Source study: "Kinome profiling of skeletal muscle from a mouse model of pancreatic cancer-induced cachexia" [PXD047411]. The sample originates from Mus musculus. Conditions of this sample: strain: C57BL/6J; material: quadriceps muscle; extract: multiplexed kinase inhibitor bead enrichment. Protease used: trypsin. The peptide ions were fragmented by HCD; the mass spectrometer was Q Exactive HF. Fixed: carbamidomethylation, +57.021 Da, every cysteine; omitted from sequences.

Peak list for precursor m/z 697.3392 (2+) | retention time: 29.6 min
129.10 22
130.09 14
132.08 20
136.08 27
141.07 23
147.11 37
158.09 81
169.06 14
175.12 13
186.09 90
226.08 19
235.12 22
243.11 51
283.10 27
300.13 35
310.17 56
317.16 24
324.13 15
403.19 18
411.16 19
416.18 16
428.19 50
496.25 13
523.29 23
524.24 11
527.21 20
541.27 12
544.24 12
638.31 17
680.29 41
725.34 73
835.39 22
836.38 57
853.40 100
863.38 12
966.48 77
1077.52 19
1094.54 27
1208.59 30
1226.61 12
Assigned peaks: 147.11 is y1 +K, 310.17 is y2 +Y, 523.29 is y4 +NV, 638.31 is y5 +D, 725.34 is y6 +S, 853.40 is y7 +Q, 966.48 is y8 +I, 1094.54 is y9 +Q, 1208.59 is y10 +N, 186.09 is b2 +NA, 300.13 is b3 +N, 428.19 is b4 +Q, 541.27 is b5 +I, 129.10 is y1-H2O, 130.09 is y1-NH3, 835.39 is y7-H2O, 836.38 is y7-NH3, 1077.52 is y9-NH3, 169.06 is b2-NH3, 283.10 is b3-NH3, 411.16 is b4-NH3, 524.24 is b5-NH3, 158.09 is a2, 243.11 is int NQ, 416.18 is int SDNV, 136.08 is immonium Y
Putative peptide: NANQIQSDNVYK (0.99)
PTMs: none; Formula: C58H92N18O22; Monoisotopic mass: 1392.6634 Da; Error: +0.4 ppm; Matched intensity: 79%; Bond coverage: 9 of 11; Protein: Nebulin (Neb, A0A571BF58); Residues: 1421-1432; Order taken from the database: N1-A2, N9-V10